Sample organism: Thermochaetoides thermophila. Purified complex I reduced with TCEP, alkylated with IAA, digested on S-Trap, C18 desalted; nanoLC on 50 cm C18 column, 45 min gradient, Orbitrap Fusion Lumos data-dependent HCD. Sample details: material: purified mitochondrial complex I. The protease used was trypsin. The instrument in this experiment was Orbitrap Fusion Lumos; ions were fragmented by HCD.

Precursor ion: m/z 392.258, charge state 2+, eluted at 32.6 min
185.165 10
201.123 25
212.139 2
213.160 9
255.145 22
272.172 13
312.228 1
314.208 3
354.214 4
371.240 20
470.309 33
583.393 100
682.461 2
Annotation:
| m/z | ion |
|---|---|
| 185.165 | internal VL-CO |
| 201.123 | b2 |
| 213.160 | internal VL |
| 255.145 | y2-NH3 |
| 272.172 | y2 |
| 312.228 | internal VLV |
| 314.208 | b3 |
| 354.214 | y3-NH3 |
| 371.240 | y3 |
| 470.309 | y4 |
| 583.393 | y5 |
| 682.461 | y6 |
Proposed peptide: TVLVVPR (0.99)
Molecular formula: C36H66N10O9 | Bonds covered: 5 of 6 | Protein match: Exocyst complex component Sec8 (CTHT_0061930, G0SE01) | Location: 555-561 | Stretches of unproven order: P6-R7